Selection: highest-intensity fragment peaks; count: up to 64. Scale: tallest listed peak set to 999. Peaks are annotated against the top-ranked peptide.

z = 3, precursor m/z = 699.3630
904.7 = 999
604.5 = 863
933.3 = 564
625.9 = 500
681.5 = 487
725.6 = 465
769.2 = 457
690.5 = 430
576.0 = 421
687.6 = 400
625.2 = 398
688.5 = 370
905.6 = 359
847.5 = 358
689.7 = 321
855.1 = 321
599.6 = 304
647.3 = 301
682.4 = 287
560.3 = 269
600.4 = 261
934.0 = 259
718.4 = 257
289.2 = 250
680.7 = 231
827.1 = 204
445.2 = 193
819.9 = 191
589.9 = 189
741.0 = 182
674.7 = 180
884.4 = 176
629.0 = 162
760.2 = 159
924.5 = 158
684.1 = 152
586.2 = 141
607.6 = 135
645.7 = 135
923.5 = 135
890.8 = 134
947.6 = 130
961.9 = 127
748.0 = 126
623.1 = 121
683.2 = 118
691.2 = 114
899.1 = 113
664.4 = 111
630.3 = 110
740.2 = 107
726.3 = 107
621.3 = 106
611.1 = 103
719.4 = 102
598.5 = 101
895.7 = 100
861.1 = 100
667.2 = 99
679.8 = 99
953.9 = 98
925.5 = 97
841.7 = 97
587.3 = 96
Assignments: y3 +GGR (289.2), y5 +GV (445.2), y6 +D (560.3), y7 +S (647.3), y8 +A (718.4), y9 +E (847.5), y19++ (923.5), b9 (924.5), b11++ +LL (576.0), b12++ +V (625.2), b14++ +EA (725.6), b15++ +S (769.2), b17++ +DG (855.1), b18++ +V (904.7), b19++ +G (933.3), y7-NH3 (630.3), b18-H2O++ (895.7), y8 13C (719.4), b9 13C (925.5)
Candidate: HLTAAGEPFLLVEASDGVGGR
Probability: 99%
Lower-ranked matches: none close
Mods: none
Formula: C92H146N26O30
Calculated mass: 2095.0698 Da
Bonds covered: 11 of 20
Source protein: Amine oxidase domain-containing protein (KP509_30G068700, A0A8T2R5S4)
Species: Ceratopteris richardii
Precursor neutral mass: 2095.067 Da

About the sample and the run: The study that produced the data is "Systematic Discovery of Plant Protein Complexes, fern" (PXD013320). The sample was sourced from Ceratopteris richardii. Conditions of this sample: run type: fraction series; material: frond extract; extract: native extract, size exclusion chromatography. The proteins had been digested by trypsin. Instrument used: Orbitrap Fusion. Fragment masses are of low resolution, good to about 0.5 m/z.